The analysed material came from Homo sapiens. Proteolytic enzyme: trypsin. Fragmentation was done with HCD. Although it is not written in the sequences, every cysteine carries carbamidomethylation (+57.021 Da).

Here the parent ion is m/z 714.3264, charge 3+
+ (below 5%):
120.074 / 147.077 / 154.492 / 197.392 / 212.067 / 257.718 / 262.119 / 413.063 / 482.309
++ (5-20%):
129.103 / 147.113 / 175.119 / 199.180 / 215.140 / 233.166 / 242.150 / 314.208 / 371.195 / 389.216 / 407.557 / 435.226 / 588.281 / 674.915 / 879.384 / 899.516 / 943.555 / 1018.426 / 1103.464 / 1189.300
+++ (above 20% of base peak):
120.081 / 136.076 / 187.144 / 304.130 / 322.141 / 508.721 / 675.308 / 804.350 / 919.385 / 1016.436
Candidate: SSFLQVFNNSPDESSYYR as its M+1 isotope
Chance of being right: 0.85
Competing matches: another sequence or form, probability 0.15
Modifications: none
Calculated mass: 2138.9545 Da
Bond coverage: 9 of 17
Protein match: Protein transport protein Sec23A (SEC23A, Q15436)
Fragment ions:
| m/z | ion |
|---|---|
| 120.081 | Imm-F |
| 136.076 | Imm-Y |
| 147.077 | a_2 |
| 175.119 | y_1 |
| 242.150 | int LQ |
| 262.119 | int FN |
| 304.130 | b_3-H2O |
| 322.141 | b_3 |
| 435.226 | b_4 |
| 508.721 | y_8^2+ |
| 588.281 | y_4 |
| 675.308 | y_5 |
| 804.350 | y_6 |
| 919.385 | y_7 |
| 1016.436 | y_8 |
| 1103.464 | y_9 |